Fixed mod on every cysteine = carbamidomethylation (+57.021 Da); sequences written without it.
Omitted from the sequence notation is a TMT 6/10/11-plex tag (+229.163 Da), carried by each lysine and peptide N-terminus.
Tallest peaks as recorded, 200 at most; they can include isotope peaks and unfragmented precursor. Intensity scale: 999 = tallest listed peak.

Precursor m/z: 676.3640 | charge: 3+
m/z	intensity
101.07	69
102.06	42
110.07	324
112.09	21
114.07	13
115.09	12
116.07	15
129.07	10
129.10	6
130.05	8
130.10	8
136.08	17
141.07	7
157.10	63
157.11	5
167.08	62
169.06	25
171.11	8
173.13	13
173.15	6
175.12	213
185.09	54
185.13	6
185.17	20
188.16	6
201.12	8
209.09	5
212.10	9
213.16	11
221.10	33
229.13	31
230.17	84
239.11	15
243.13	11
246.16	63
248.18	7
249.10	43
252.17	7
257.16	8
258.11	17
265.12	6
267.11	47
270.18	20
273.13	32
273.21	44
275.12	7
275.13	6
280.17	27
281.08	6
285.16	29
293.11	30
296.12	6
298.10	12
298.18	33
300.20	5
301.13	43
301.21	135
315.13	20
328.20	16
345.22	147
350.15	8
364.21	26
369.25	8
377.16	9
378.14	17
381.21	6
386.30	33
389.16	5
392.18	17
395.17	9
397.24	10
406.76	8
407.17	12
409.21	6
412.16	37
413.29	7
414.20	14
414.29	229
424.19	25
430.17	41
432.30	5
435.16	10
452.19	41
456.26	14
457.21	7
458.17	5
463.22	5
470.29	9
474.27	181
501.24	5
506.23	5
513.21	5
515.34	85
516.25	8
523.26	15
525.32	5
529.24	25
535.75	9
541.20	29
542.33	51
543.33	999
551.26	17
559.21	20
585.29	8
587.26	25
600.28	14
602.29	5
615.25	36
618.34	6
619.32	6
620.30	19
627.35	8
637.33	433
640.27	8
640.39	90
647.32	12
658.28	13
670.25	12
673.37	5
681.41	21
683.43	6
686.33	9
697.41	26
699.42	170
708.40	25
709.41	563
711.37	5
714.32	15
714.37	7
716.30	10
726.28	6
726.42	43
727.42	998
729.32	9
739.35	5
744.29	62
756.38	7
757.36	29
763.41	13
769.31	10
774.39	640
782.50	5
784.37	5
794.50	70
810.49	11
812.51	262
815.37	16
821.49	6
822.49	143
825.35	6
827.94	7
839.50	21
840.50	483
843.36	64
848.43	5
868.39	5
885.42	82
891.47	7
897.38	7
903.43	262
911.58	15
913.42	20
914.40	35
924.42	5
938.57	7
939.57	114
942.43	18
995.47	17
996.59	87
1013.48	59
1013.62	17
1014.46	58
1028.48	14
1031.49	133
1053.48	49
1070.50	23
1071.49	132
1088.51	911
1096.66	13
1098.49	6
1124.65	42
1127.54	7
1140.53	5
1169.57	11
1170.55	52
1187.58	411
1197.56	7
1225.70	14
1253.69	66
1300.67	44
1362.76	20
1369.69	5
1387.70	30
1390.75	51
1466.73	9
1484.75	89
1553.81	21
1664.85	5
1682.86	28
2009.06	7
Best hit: ALEPSIVGQEHYEVAR, almost certain
Modified residues: only the fixed ones
Elemental formula: C87[13C]4H144N23[15N]O28
Share of listed intensity explained: 88%
Precursor neutral mass: 2026.070 Da
Residues whose order the peaks leave open: none
Fragment matches: 101.07: immonium Q, 102.06: immonium E, 110.07: immonium H, 112.09: immonium R-NH3, 129.10: VG-CO internal, 136.08: immonium Y, 157.10: VG internal, 157.11: y1-H2O, 167.08: PS-H2O internal, 171.11: VA internal, 173.13: SI-CO internal, 175.12: y1, 185.09: PS internal, 185.17: IV-CO internal, 201.12: SI internal, 213.16: IV internal, 229.13: y2-NH3, 230.17: cleaved tag, 239.11: EH-CO internal, 243.13: LE internal, 246.16: y2, 249.10: EH-H2O internal, 258.11: QE internal, 265.12: YE-CO internal, 267.11: EH internal, 270.18: IVG internal, 273.13: HY-CO internal, 273.21: a1, 280.17: PSI-H2O internal, 285.16: VGQ internal, 293.11: YE internal, 298.18: PSI internal, 301.13: HY internal, 301.21: b1, 315.13: GQE internal, 328.20: y3-NH3, 345.22: y3, 377.16: QEH-H2O internal, 386.30: a2, 392.18: YEV internal, 395.17: QEH internal, 397.24: PSIV internal, 412.16: EHY-H2O internal, 414.20: VGQE internal, 414.29: b2, 430.17: EHY internal, 452.19: GQEH internal, 456.26: y4-H2O, 463.22: YEVA internal, 474.27: y4, 515.34: a3, 516.25: y8++, 525.32: b3-H2O, 529.24: HYEV internal, 535.75: y9-H2O++, 543.33: b3, 559.21: EHYE internal, 585.29: y10-H2O++, 619.32: y5-H2O, 620.30: y5-NH3, 637.33: y5, 640.39: b4, 699.42: a5, 709.41: b5-H2O, 727.42: b5, 756.38: y6-H2O, 757.36: y6-NH3, 774.39: y6, 812.51: a6, 822.49: b6-H2O, 840.50: b6, 885.42: y7-H2O, 891.47: b14++, 903.43: y7, 911.58: a7, 939.57: b7, 996.59: b8, 1013.48: y8-H2O, 1014.46: y8-NH3, 1031.49: y8, 1070.50: y9-H2O, 1071.49: y9-NH3, 1088.51: y9, 1096.66: a9, 1124.65: b9, 1169.57: y10-H2O, 1170.55: y10-NH3, 1187.58: y10, 1225.70: a10, 1253.69: b10, 1300.67: y11, 1362.76: a11, 1369.69: y12-H2O, 1387.70: y12, 1390.75: b11, 1466.73: y13-H2O, 1484.75: y13, 1553.81: b12, 1664.85: b13-H2O, 1682.86: b13

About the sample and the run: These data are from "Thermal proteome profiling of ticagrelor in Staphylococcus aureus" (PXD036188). Organism: Staphylococcus aureus. Conditions of this sample: tmt mix: ticagrelor doses and temperatures (2D thermal proteome profiling). Cleaved with trypsin. Spectrometer: Q Exactive.